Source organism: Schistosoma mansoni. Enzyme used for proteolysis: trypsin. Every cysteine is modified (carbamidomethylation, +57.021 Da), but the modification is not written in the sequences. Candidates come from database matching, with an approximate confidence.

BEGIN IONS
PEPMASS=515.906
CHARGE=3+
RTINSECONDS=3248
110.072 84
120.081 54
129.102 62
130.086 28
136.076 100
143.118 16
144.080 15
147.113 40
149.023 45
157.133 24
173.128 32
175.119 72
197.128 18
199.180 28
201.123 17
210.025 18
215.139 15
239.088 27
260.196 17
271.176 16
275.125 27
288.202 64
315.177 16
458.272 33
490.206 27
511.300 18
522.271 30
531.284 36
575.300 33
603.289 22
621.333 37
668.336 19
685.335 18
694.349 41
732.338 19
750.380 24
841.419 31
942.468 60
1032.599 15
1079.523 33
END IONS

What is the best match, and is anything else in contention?
M[Oxidation]REGIEEYSM[Oxidation]LR
Certainty: 99%
Other contenders: none close

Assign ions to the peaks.
m/z 175.119: y1
m/z 288.202: y2
m/z 522.271: y4
m/z 685.335: y5
m/z 490.206: b4
m/z 603.289: b5
m/z 732.338: b6
m/z 271.176: y2-NH3
m/z 458.272: y4-CH4SO
m/z 621.333: y5-CH4SO
m/z 750.380: y6-CH4SO
m/z 668.336: b6-CH4SO
m/z 575.300: a5
m/z 136.076: Y immonium